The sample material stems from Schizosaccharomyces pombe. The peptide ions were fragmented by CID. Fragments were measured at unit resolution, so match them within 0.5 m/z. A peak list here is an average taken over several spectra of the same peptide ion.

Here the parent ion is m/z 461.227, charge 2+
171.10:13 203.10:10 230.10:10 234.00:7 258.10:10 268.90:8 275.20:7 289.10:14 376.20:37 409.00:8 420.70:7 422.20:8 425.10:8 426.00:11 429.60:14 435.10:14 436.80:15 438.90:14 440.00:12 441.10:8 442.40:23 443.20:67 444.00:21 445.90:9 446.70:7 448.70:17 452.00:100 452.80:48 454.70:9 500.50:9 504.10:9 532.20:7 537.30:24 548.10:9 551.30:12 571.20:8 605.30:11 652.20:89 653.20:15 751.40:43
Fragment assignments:
- b2+, 171.10
- y6++, 376.20
- y7++, 426.00
- p-H2O++, 452.00
- y4+, 551.30
- y5+, 652.20
- y5+ 13C, 653.20
- y6+, 751.40
First choice: AVVTNDM(+15.99)R [99%]
Formula: C36H64N12O14S
Source protein: Origin recognition complex subunit 6 (orc6, O74796)
Organism: Schizosaccharomyces pombe